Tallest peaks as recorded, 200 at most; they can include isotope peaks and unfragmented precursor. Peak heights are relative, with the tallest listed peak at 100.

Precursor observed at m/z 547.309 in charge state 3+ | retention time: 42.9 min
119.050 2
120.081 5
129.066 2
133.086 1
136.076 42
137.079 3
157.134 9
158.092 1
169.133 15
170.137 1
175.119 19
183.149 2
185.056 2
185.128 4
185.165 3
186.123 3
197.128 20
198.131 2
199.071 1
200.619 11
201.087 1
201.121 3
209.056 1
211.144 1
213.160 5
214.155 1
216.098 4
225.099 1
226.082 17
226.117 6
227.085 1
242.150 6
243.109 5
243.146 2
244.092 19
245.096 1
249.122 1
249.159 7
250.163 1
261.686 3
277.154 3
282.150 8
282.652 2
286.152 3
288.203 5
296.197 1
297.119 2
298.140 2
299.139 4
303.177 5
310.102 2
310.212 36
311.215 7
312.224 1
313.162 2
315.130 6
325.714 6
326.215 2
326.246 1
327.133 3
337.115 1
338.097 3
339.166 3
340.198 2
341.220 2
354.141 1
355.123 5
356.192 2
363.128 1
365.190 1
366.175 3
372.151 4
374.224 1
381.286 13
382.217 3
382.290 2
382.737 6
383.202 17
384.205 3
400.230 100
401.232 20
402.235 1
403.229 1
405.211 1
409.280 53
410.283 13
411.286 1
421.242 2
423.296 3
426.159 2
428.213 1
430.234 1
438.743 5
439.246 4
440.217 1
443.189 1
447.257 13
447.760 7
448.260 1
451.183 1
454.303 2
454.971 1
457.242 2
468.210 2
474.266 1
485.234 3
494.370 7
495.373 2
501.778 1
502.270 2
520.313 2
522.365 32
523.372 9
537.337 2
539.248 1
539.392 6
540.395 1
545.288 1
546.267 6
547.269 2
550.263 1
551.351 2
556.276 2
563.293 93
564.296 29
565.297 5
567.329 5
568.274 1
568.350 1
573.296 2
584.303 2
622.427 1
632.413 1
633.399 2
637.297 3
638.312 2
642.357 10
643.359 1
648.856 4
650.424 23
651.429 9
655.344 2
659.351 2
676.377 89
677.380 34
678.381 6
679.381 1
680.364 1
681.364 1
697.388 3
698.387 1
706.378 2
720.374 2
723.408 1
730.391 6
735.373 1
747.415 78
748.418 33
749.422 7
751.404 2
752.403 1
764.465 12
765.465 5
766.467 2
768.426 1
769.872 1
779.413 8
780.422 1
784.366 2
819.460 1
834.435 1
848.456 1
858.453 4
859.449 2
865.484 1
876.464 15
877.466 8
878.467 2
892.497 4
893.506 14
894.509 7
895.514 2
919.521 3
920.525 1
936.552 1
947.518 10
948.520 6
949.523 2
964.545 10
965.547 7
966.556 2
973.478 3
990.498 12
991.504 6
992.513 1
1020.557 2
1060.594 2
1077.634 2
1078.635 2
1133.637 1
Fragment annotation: 136.076 = immonium Y | 137.079 = immonium Y 13C | 157.134 = internal-AL-CO | 158.092 = y1-NH3 | 169.133 = a2 | 170.137 = a2 13C | 175.119 = y1 | 185.128 = internal-AL | 185.165 = internal-VL-CO | 197.128 = b2 | 198.131 = b2 13C | 200.619 = y3(2+) | 201.087 = internal-EA | 201.121 = y3(2+) 13C | 213.160 = internal-VL | 214.155 = internal-LQ-CO | 216.098 = internal-NE-CO | 226.082 = internal-NE-H2O | 226.117 = internal-PQ | 227.085 = internal-NE-H2O 13C | 242.150 = internal-LQ | 243.109 = internal-QN | 244.092 = internal-NE | 245.096 = internal-NE 13C | 249.159 = internal-LY-CO | 250.163 = internal-LY-CO 13C | 277.154 = internal-LY | 282.150 = y4(2+) | 282.652 = y4(2+) 13C | 286.152 = y2-NH3 | 297.119 = internal-NEA-H2O | 303.177 = y2 | 310.212 = b3 | 311.215 = b3 13C | 315.130 = internal-NEA | 341.220 = internal-VLQ | 354.141 = internal-QNE-H2O | 356.192 = internal-LQN | 372.151 = internal-QNE | 381.286 = a4 | 382.217 = y3-H2O | 382.290 = a4 13C | 383.202 = y3-NH3 | 384.205 = y3-NH3 13C | 400.230 = y3 | 401.232 = y3 13C | 402.235 = y3 13C2 | 409.280 = b4 | 410.283 = b4 13C | 411.286 = b4 13C2 | 428.213 = internal-NEAL | 443.189 = internal-QNEA | 454.303 = internal-LVLQ | 485.234 = internal-LQNE | 494.370 = a5 | 495.373 = a5 13C | 522.365 = b5 | 523.372 = b5 13C | 563.293 = y4 | 564.296 = y4 13C | 565.297 = y4 13C2 | 622.427 = a6 | 632.413 = b6-H2O | 633.399 = b6-NH3 | 650.424 = b6 | 651.429 = b6 13C | 659.351 = y5-NH3 | 676.377 = y5 | 677.380 = y5 13C | 678.381 = y5 13C2 | 679.381 = y5 13C3 | 730.391 = y6-NH3 | 747.415 = y6 | 748.418 = y6 13C | 749.422 = y6 13C2 | 764.465 = b7 | 765.465 = b7 13C | 766.467 = b7 13C2 | 858.453 = y7-H2O | 859.449 = y7-H2O 13C | 876.464 = y7 | 877.466 = y7 13C | 878.467 = y7 13C2 | 893.506 = b8 | 894.509 = b8 13C | 895.514 = b8 13C2 | 936.552 = a9 | 947.518 = b9-NH3 | 948.520 = b9-NH3 13C | 949.523 = b9-NH3 13C2 | 964.545 = b9 | 965.547 = b9 13C | 966.556 = b9 13C2 | 973.478 = y8-NH3 | 990.498 = y8 | 991.504 = y8 13C | 992.513 = y8 13C2 | 1060.594 = b10-NH3 | 1077.634 = b10 | 1078.635 = b10 13C
Call: PVLVLQNEALYPQR
Confidence in the match: near certain
Elemental formula: C75H122N20O21
Calculated monoisotopic mass: 1638.9093 Da
Intensity explained: 83%
Source protein: Grainyhead-like protein 1 homolog (GRHL1, Q9NZI5)
Species: Homo sapiens
Neutral mass: 1638.905 Da
Order not fixed by the main ion series: P1-V2

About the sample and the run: The sample comes from Homo sapiens. Digestion of the proteins employed trypsin. Tandem mass spectra were obtained by HCD.